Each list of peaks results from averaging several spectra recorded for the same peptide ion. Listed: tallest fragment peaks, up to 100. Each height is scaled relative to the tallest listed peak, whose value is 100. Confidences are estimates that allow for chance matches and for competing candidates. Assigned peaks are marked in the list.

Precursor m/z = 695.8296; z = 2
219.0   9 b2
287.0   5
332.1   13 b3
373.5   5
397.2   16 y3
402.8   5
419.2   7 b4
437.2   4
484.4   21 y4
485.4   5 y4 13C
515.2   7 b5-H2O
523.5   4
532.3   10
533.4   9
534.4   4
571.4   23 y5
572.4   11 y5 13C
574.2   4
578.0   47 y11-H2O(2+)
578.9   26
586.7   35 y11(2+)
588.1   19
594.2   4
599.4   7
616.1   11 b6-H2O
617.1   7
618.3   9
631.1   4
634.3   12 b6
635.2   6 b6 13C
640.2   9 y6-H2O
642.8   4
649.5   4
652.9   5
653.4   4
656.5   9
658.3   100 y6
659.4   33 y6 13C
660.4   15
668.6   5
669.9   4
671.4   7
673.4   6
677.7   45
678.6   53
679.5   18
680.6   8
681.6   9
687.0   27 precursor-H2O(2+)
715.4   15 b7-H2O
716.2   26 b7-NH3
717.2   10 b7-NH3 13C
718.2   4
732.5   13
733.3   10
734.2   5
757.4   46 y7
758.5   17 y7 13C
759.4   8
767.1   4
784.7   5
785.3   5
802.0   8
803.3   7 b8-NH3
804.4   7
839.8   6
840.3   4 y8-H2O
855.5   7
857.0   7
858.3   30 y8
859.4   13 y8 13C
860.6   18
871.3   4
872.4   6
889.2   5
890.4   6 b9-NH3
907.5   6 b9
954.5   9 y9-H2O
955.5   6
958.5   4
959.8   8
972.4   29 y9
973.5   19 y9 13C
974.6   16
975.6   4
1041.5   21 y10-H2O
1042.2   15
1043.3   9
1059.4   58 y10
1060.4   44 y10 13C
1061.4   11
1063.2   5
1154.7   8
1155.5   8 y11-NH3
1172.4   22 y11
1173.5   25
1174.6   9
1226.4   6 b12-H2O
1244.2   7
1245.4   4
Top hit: SMLSNTVSSSSYK
How sure: 0.99
Formula: C57H95N15O23S; Calculated mass: 1389.6446 Da; Explained intensity: 58%; Bond coverage: 9 of 12; From protein: Flagellar hook-associated protein 2 (fliD, P24216); Location: 327-339; Residues whose order the peaks leave open: S1-M2, S11-K13

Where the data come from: Sample organism: Escherichia coli. Fragmentation method: CID. Fragment masses are of low resolution, good to about 0.5 m/z.